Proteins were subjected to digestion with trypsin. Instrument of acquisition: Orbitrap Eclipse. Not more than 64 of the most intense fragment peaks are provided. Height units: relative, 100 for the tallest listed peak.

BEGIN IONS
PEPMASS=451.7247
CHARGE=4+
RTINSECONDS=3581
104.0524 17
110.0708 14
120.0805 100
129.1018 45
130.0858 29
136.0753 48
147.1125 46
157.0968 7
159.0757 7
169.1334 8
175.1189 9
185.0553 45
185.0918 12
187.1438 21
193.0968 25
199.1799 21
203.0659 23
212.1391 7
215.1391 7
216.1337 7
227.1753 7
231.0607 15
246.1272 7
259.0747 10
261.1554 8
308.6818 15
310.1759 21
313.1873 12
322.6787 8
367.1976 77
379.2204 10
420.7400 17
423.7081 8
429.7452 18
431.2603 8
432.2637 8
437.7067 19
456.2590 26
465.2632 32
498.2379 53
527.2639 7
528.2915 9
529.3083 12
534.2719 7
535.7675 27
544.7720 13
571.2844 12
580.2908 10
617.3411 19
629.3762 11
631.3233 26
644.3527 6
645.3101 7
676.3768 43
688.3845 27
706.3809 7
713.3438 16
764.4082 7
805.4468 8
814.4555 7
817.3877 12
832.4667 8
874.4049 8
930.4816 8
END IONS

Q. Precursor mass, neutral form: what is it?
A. The neutral mass is 1802.870 Da, from (m/z − 1.00728) × 4.

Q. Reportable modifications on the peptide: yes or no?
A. No, none.

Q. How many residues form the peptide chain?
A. 16 residues long.

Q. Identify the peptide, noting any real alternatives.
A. DDPSKPPHLTAFMGYK 0.99

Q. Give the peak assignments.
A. 104.0524 -> immonium M, 110.0708 -> immonium H, 120.0805 -> immonium F, 129.1018 -> y1-H2O, 130.0858 -> y1-NH3, 136.0753 -> immonium Y, 147.1125 -> y1, 157.0968 -> int PS-CO, 185.0918 -> int PS, 187.1438 -> int LT-CO, 203.0659 -> a2, 215.1391 -> int LT, 216.1337 -> int SK, 231.0607 -> b2, 310.1759 -> y2, 313.1873 -> int PSK, 367.1976 -> y3, 437.7067 -> b8^2, 498.2379 -> y4, 534.2719 -> y9^2, 535.7675 -> b10-H2O^2, 544.7720 -> b10^2, 571.2844 -> b11-H2O^2, 580.2908 -> b11^2, 617.3411 -> int PPHLTA, 631.3233 -> y11^2, 644.3527 -> int PSKPPH, 645.3101 -> y5, 817.3877 -> y7, 874.4049 -> b8, 930.4816 -> y8